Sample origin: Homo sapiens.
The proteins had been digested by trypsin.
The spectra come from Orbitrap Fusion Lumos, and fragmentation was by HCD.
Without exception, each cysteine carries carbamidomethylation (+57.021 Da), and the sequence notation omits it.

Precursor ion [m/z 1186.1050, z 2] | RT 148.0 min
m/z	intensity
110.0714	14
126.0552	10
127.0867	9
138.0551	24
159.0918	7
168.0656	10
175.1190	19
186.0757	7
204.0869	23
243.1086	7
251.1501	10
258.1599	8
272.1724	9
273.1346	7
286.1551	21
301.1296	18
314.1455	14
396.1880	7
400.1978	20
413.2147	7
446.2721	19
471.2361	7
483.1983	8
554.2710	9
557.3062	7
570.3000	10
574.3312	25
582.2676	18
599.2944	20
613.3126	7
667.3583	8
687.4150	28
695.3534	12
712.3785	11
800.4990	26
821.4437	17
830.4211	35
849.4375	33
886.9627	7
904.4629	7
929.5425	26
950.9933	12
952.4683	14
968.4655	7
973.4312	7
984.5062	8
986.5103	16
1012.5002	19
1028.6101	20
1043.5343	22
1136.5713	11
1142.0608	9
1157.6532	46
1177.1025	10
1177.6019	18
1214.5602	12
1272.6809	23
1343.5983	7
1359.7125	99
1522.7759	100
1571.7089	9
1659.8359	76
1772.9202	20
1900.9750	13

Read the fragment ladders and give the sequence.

Precursor at m/z 1186.1050 and 2+, hence neutral mass 2370.195 Da.

Beginning at water plus a proton (19.018), read the y ions from the C-terminus:
y1 175.1190: +156.1012 = R
y 446.2721: +271.1531 = an open gap
y 574.3312: +128.0591 = Q
y 687.4150: +113.0838 = L/I
y 800.4990: +113.0840 = L/I
y 929.5425: +129.0435 = E
y 1028.6101: +99.0676 = V
y 1157.6532: +129.0431 = E
y 1272.6809: +115.0277 = D
y 1359.7125: +87.0316 = S
y 1522.7759: +163.0634 = Y
y 1659.8359: +137.0600 = H
y 1772.9202: +113.0843 = L/I
y 1900.9750: +128.0548 = perhaps Q, or A + G (order unknown)
Spacing between the final y ion and MH+: 470.23 = an open gap

For the b series, read from the N-terminus and start from a proton (1.007):
b2 286.1551: +285.1478 = perhaps E + R, or V + W (order unknown)
b3 400.1978: +114.0427 = N
b4 471.2361: +71.0383 = A
b 599.2944: +128.0583 = perhaps Q, or A + G (order unknown)
b 712.3785: +113.0841 = L/I
b 849.4375: +137.0590 = H
b 1012.5002: +163.0627 = Y
b 1214.5602: +202.0600 = perhaps A + M, or D + S (order unknown)
b 1343.5983: +129.0381 = E
b 1571.7089: +228.1106 = perhaps D + L/I, or E + V, or M + P (order unknown)

The steps fix (285.1478 Da)NA(128.0583 Da)LHYSDEVELLQ(271.1531 Da)R, where a mass stands for residues that they leave open. Each L may be isoleucine.

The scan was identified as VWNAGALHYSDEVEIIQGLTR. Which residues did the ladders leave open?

The gap of 285.1478 is VW, calculated 285.148.
The gap of 128.0583 is GA, calculated 128.059.
The gap of 271.1531 is GLT, calculated 271.153.
Its calculated mass is 2370.197 Da, and the precursor gives 2370.195.

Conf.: confident, 99%
Fragment ions: 175.1190 y1, 446.2721 y4, 574.3312 y5, 687.4150 y6, 800.4990 y7, 929.5425 y8, 1028.6101 y9, 1157.6532 y10, 1272.6809 y11, 1359.7125 y12, 1522.7759 y13, 1659.8359 y14, 830.4211 y14^2, 1772.9202 y15, 886.9627 y15^2, 1900.9750 y17, 950.9933 y17^2, 986.5103 y18^2, 1043.5343 y19^2, 1136.5713 y20^2, 286.1551 b2, 400.1978 b3, 471.2361 b4, 599.2944 b6, 712.3785 b7, 849.4375 b8, 1012.5002 b9, 1214.5602 b11, 1343.5983 b12, 1571.7089 b14, 557.3062 y5-NH3, 582.2676 b6-NH3, 695.3534 b7-NH3, 258.1599 a2, 821.4437 a8, 984.5062 a9, 1177.1025 prec-H2O^2, 1177.6019 prec-NH3^2, 243.1086 NAG internal, 251.1501 LH internal, 273.1346 WN-CO internal, 301.1296 WN internal, 314.1455 NAGA internal, 110.0714 imm. H, 159.0918 imm. W